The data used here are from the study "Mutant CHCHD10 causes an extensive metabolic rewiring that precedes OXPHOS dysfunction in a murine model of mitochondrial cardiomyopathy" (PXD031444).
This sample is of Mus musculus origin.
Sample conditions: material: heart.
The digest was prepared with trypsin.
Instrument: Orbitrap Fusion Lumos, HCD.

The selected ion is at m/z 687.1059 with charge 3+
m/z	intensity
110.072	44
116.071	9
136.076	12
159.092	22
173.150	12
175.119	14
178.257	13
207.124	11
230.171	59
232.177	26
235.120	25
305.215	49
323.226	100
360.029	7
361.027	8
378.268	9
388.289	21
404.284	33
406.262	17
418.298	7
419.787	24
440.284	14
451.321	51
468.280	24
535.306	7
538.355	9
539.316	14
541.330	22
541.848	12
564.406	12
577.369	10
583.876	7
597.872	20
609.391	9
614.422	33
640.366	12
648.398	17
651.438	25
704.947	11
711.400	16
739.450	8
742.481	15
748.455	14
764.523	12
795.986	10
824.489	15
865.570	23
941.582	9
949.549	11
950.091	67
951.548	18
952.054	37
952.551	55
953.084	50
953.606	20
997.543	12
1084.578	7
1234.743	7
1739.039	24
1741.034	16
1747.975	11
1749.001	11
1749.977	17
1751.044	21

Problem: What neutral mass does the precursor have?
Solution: Result 2058.296 Da; calc: (m/z − 1.00728) × 3.

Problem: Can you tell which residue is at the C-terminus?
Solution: Lysine (K).

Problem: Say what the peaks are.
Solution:
y1+: 451.321
intact tag: 305.215
y3+: 651.438
y5+: 865.570
b4++: 541.330
b5++: 597.872
b6++: 648.398
b1+: 406.262
b8++: 748.455
y4+: 764.523
y2+: 564.406
b9-H2O++: 795.986
a1+: 378.268
b8-H2O++: 739.450
b2+: 535.306

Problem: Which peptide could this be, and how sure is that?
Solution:
1. [TMTpro]-TENK[TMTpro]ITLSIK[TMTpro]: 99%